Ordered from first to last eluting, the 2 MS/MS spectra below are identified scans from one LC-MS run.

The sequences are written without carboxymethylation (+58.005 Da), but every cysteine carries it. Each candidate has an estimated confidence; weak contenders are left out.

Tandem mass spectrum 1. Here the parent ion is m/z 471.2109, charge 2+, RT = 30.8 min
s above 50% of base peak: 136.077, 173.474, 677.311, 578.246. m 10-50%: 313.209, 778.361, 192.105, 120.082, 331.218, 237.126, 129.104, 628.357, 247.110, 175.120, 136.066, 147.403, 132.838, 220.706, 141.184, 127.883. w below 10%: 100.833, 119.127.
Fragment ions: 136.08 (immonium Y), 175.12 (y1), 237.13 (a2), 247.11 (b2-H2O), 578.25 (y4), 677.31 (y5), 778.36 (y6)
Peptide candidates:
  YTVNQCR, probability 85%
Calculated monoisotopic mass: 940.4073 Da; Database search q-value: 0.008

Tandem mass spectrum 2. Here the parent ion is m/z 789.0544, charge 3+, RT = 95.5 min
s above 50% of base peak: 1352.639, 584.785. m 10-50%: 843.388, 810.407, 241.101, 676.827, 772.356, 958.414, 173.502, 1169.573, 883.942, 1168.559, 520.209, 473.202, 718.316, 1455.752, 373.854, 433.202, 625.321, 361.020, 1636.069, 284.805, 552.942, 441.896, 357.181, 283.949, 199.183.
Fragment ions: 199.18 (a2), 357.18 (internal LQD), 473.20 (y3), 520.21 (internal QDEF), 584.79 (y10^2+), 676.83 (y12^2+), 772.36 (y6), 810.41 (y15^2+), 843.39 (y7), 883.94 (y16^2+), 958.41 (y8), 1168.56 (y10), 1169.57 (y10 isotope), 1352.64 (y12)
Peptide candidates:
  LLQDEFPGIPSPLDAAVECHR, probability 90%
Calculated monoisotopic mass: 2364.1420 Da; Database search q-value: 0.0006

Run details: Digestion was done with trypsin. Data were collected on Orbitrap Fusion.